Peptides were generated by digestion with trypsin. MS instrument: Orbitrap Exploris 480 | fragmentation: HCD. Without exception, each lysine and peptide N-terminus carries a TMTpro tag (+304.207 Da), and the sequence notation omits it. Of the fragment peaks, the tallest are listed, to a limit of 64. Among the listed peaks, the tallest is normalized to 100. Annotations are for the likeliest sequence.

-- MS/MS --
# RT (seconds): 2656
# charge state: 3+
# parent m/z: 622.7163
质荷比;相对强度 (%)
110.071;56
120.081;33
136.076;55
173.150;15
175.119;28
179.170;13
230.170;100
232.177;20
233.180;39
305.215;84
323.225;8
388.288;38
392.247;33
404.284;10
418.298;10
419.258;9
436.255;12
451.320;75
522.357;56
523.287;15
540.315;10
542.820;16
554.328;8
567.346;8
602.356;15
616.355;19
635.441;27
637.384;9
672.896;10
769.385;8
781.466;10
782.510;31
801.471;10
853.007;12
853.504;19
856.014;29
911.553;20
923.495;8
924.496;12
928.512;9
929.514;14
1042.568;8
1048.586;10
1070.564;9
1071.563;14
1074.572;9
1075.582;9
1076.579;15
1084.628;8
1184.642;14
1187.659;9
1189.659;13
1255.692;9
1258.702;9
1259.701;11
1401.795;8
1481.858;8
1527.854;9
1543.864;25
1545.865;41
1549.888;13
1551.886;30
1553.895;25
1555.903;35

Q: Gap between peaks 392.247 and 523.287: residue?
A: For a gap of 131.040, the match is methionine (M), with residue mass 131.040.

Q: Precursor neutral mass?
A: 1865.127 Da, where the mass equals 3 times (m/z − 1.00728).

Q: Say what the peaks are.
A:
Imm-F	120.081
cleaved tag	305.215
b1	392.247
y1	451.320
y2	522.357
b2	523.287
b4(2+)	542.820
b5(2+)	616.355
y3	635.441
b6(2+)	672.896
y4	782.510
y5	911.553
b4	1084.628

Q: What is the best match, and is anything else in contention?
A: {"SMKEFLAK": 0.99}